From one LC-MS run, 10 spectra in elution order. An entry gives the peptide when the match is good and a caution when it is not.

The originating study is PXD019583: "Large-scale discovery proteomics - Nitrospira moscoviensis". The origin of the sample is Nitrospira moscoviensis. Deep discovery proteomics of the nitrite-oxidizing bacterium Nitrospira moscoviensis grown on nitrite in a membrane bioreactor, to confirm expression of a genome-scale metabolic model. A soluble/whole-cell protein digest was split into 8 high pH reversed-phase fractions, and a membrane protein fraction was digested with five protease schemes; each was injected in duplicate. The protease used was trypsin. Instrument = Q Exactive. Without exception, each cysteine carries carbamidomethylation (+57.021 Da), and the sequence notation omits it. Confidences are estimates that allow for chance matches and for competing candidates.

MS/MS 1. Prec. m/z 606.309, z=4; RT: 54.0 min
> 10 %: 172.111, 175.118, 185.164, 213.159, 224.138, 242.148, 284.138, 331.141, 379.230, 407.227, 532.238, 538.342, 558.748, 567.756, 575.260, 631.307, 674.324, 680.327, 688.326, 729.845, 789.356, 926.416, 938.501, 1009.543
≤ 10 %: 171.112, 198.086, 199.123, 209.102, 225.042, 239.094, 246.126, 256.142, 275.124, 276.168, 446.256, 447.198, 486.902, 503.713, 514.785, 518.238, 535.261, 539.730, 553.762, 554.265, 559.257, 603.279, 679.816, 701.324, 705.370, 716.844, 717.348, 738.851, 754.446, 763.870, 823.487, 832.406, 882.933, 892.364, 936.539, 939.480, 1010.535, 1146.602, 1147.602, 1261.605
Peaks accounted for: 175.118 is y(1) +R | 538.342 is y(4) +HLL | 823.487 is y(7) +GLD | 938.501 is y(8) +D | 1009.543 is y(9) +A | 1146.602 is y(10) +H | 1261.605 is y(11) +D | 631.307 is y(11)++ | 763.870 is y(14)++ +GHA | 832.406 is y(15)++ +H | 882.933 is y(16)++ +T | 939.480 is y(17)++ +L | 213.159 is b(2) +LV | 185.164 is a(2) | 331.141 is internal AVC | 1147.602 is y(10) iso1
Candidate peptides:
1. LVAVCLTHGHADHADGLDHLLR as its M+2 isotope | 0.99

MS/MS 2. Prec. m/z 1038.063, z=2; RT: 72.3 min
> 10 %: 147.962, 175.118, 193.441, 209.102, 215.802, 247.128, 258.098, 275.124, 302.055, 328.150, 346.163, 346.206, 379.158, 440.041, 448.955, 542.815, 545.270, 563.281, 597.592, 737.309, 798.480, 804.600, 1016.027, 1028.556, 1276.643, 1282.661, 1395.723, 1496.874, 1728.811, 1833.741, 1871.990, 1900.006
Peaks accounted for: 175.118 is y(1) +R | 798.480 is y(8) | 379.158 is b(4) | 563.281 is b(6) +LA | 1276.643 is b(12) | 1900.006 is b(19) | 1282.661 is y(12)-NH3 | 545.270 is b(6)-H2O | 1028.556 is precursor-H2O++
Candidate peptides:
1. GSYALAVISEREPGTLIAAR as its M+1 isotope | 0.60
2. anything else | 0.40

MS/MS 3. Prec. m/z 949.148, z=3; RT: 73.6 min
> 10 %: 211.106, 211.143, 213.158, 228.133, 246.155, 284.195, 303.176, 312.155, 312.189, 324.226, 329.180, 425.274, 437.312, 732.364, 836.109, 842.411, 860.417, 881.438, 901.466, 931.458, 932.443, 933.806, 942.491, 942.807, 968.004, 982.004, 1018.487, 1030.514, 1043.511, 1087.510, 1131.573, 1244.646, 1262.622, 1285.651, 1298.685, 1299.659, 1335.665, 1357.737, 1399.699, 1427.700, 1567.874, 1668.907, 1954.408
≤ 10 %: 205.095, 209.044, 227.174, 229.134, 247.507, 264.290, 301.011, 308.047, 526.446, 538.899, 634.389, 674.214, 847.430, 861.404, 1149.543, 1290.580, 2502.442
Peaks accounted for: 246.155 is y(2) +AR | 881.438 is y(9) | 1087.510 is y(20)++ | 847.430 is y(23)+++ +PIR | 205.095 is b(2) +FG | 1043.511 is b(9) | 1298.685 is b(12) +LAA | 1399.699 is b(13) +T | 982.004 is b(17)++ | 1030.514 is b(18)++ +P | 1299.659 is b(24)++ | 229.134 is y(2)-NH3 | 1427.700 is y(13)-NH3 | 942.491 is precursor-H2O+++ | 942.807 is precursor-NH3+++
Candidate peptides:
1. FGVPIRDEELAATPFYRPPAGSPEAR as its M+2 isotope | 0.90

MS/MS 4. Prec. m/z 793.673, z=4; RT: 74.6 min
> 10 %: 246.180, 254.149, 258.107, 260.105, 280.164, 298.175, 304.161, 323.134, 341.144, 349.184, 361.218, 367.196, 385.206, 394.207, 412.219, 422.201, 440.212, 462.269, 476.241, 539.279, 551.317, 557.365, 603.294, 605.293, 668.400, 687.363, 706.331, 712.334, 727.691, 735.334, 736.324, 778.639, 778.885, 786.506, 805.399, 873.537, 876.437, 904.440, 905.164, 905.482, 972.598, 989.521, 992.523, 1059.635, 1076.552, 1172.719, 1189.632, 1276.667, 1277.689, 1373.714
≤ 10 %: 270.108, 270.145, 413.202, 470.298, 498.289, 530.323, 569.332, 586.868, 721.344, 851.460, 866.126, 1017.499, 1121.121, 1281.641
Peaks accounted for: 246.180 is y(2) +VK | 557.365 is y(5) +PLT | 786.506 is y(7) +TK | 873.537 is y(8) +S | 972.598 is y(9) +V | 1059.635 is y(10) +S | 530.323 is y(10)++ | 1172.719 is y(11) +I | 586.868 is y(11)++ | 258.107 is b(3) +EGA | 341.144 is b(4)-H2O | 440.212 is b(5)-H2O | 539.279 is b(6)-H2O | 904.440 is b(18)-H2O++
Candidate peptides:
1. EGATVVCTLTGHGLKDADTAISVSTKPLTVK as its M+2 isotope | 0.90

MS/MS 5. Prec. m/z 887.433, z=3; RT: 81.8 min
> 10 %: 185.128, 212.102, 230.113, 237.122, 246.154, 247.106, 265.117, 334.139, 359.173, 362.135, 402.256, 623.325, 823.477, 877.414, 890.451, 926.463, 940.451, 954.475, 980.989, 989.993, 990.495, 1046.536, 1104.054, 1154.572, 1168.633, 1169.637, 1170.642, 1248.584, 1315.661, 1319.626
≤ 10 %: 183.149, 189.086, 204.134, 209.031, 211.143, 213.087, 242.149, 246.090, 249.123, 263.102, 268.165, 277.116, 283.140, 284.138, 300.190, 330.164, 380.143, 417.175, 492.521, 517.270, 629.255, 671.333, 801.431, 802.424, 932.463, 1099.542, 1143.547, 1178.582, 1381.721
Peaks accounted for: 402.256 is y(3) +ARR | 890.451 is y(16)++ | 954.475 is y(18)++ +GA | 989.993 is y(19)++ +A | 1046.536 is y(20)++ +L | 1104.054 is y(21)++ +D | 1154.572 is y(22)++ +T | 189.086 is b(2) +ST | 1248.584 is y(11)-NH3 | 1319.626 is y(12)-NH3 | 980.989 is y(19)-H2O++ | 334.139 is b(3)-H2O | 212.102 is internal GAT-H2O | 230.113 is internal GAT | 242.149 is internal LAG | 330.164 is internal TDL | 362.135 is internal YTD-H2O | 380.143 is internal YTD | 990.495 is y(19)++ iso1
Candidate peptides:
1. STYTDLAGATQTIAATQFEATDARR as its M+1 isotope | 0.90

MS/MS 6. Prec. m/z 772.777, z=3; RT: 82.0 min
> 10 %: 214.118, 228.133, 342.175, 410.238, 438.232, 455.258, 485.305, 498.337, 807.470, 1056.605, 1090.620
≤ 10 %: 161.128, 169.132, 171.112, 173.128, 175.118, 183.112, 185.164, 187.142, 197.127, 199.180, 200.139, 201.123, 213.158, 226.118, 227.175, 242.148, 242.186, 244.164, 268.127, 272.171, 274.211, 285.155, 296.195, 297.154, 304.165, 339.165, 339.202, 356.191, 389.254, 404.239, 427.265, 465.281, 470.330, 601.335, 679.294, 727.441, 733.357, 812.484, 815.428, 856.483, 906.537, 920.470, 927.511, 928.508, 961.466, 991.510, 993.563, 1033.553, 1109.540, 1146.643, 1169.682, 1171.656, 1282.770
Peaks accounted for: 485.305 is y(5) | 727.441 is y(7) +NK | 856.483 is y(8) +E | 1056.605 is y(10) +SL | 1169.682 is y(11) +L | 1282.770 is y(12) +I | 242.186 is b(2) +IK | 389.254 is b(3) +F | 920.470 is b(8) | 1033.553 is b(9) +L | 1146.643 is b(10) +I | 601.335 is b(5)-H2O
Candidate peptides:
1. IKFTEETALILSLENKPGALK as its M+1 isotope | 0.90

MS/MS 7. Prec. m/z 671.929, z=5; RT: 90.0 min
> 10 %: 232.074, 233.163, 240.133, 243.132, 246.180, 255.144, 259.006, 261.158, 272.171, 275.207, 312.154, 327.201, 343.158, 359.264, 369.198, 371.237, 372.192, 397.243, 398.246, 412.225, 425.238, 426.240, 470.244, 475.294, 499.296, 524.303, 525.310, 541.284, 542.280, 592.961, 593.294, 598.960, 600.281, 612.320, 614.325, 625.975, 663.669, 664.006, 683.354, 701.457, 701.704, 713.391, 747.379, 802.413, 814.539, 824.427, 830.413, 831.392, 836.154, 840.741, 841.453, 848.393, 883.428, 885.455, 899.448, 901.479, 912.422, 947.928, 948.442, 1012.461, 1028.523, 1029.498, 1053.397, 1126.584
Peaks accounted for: 369.198 is y(3) +GHR | 470.244 is y(4) +T | 541.284 is y(5) +A | 612.320 is y(6) +A | 683.354 is y(7) +A | 243.132 is b(2) +EI | 372.192 is b(3)-H2O
Candidate peptides:
1. EIFLDAFAIDRYEVTNHQYAQFAAATGHR as its M+1 isotope | 0.85
2. anything else | 0.15

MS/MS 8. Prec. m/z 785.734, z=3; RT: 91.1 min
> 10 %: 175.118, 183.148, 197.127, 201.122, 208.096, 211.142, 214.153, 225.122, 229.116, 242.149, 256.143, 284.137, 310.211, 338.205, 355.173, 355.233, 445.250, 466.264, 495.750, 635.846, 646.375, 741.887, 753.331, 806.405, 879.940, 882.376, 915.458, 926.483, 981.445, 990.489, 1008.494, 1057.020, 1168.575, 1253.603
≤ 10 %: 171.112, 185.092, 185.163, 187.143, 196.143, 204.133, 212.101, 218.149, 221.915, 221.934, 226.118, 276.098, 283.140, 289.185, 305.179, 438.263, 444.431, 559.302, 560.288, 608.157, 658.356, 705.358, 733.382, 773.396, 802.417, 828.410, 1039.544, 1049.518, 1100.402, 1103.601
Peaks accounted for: 175.118 is y(1) +R | 445.250 is y(4) +QAA | 635.846 is y(11)++ | 741.887 is y(13)++ +PD | 806.405 is y(14)++ +E | 879.940 is y(15)++ +F | 915.458 is y(16)++ +A | 1008.494 is y(17)++ +W | 1057.020 is y(18)++ +P | 242.149 is b(2) +LQ | 225.122 is b(2)-NH3 | 214.153 is a(2) | 201.122 is internal LD-CO | 226.118 is internal QP | 229.116 is internal LD | 256.143 is internal PW-CO | 284.137 is internal PW | 355.173 is internal PWA
Candidate peptides:
1. LQPWAFEPDRLEAQLDQAAR as its M+1 isotope | 0.99

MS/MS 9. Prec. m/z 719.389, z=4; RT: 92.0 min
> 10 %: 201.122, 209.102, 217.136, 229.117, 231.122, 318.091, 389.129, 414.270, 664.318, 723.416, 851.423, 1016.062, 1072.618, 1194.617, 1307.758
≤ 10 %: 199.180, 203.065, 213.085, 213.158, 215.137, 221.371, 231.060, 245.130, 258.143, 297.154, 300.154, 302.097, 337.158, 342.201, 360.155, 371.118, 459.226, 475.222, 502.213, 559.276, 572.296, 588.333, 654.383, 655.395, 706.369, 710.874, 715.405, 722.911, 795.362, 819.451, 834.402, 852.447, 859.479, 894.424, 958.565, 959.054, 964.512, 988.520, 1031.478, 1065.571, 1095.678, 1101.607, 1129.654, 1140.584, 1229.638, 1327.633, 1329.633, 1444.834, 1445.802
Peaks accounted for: 1095.678 is y(9) | 1307.758 is y(11) +PD | 654.383 is y(11)++ | 1444.834 is y(12) +H | 722.911 is y(12)++ | 958.565 is y(16)++ | 1016.062 is y(17)++ +D | 1072.618 is y(18)++ +L | 715.405 is y(18)+++ | 229.117 is b(2) +DL | 258.143 is y(2)-H2O | 706.369 is b(13)-H2O++ | 201.122 is a(2) | 300.154 is internal DAL | 302.097 is internal DDA | 318.091 is internal SDD | 342.201 is internal LLD | 360.155 is internal DLM | 389.129 is internal SDDA | 459.226 is internal DLMV | 723.416 is y(12)++ iso1
Candidate peptides:
1. DLSDDALLDLMVKHPDLIQRPIVEK as its M+1 isotope | 0.90

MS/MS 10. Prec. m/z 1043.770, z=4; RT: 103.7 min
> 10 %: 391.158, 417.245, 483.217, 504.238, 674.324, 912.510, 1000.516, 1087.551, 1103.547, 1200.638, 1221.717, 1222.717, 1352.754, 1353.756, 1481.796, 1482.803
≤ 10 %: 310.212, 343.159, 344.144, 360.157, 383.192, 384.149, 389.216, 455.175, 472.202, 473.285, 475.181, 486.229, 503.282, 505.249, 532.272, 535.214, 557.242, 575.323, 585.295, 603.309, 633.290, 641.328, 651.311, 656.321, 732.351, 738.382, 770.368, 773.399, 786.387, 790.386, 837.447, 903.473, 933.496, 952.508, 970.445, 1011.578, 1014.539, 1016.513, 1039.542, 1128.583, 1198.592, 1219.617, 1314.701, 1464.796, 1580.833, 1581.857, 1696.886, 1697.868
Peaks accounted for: 473.285 is y(4) | 790.386 is y(7) +AMD | 903.473 is y(8) +I | 1000.516 is y(9) +P | 1087.551 is y(10) +S | 1200.638 is y(11) +I | 674.324 is b(7) | 773.399 is b(8) +V | 1014.539 is b(10) +QL | 1128.583 is b(11) +N | 1696.886 is y(16)-NH3 | 1198.592 is y(23)-H2O++ | 656.321 is b(7)-H2O
Candidate peptides:
1. TTDVTGVVQLNPGVEM[Oxidation]VMPGDNVSVTAELISPIAMDQGLR as its M+2 isotope | 0.40
2. TTDVTGVVQLNPGVEMVM[Oxidation]PGDNVSVTAELISPIAMDQGLR as its M+2 isotope | 0.35
3. TTDVTGVVQLNPGVEM[Oxidation]VMPGDN[Deamidated]VSVTAELISPIAMDQGLR as its M+1 isotope | 0.10
4. anything else | 0.15